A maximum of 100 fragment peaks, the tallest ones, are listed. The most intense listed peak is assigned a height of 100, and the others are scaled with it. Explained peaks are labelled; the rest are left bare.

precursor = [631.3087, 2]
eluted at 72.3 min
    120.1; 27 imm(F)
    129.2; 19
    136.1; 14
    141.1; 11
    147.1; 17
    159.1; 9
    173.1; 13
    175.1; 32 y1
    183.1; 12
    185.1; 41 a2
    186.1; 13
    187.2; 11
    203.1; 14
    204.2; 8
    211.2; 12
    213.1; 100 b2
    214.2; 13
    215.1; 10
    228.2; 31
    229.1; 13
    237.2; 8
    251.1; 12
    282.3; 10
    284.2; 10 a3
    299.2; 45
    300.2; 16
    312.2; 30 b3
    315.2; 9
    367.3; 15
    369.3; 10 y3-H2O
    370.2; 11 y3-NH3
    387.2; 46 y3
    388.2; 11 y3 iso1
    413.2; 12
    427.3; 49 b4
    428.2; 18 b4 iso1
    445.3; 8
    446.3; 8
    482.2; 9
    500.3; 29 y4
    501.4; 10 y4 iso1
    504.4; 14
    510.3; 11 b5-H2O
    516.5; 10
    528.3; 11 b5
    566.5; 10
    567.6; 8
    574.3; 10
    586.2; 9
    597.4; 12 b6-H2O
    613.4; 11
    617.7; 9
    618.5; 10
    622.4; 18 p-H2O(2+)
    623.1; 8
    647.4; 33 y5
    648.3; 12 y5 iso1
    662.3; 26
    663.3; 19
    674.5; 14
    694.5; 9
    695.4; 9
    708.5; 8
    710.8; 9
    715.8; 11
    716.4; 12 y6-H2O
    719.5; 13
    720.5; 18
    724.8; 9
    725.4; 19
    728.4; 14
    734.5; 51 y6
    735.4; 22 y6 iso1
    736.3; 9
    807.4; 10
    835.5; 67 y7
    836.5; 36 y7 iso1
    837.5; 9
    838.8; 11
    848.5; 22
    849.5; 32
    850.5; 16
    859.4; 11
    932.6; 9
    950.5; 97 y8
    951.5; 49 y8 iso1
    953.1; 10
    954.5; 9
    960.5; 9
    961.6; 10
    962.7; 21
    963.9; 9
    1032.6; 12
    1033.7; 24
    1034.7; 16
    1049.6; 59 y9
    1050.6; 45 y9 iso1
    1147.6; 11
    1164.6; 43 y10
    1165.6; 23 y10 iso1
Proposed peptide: PDVDTSFLPDR [almost certain, 99%]
Mods: none
Monoisotopic mass: 1260.5986 Da
Mass error: +3.3 ppm
Explained intensity: 53%
Cleavages seen: 9 of 10
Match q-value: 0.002
Measured neutral mass: 1260.603 Da

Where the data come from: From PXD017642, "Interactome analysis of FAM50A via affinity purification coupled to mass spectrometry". Sample from Homo sapiens. Sample details: strain: HEK-293T/17; material: cells, whole-cell extract; extract: streptavidin affinity purification, on-bead tryptic digest. Enzyme: trypsin. Peptides were fragmented with HCD and the spectra were recorded on Orbitrap Fusion. Low-resolution MS/MS; allow 0.5 m/z on fragment masses.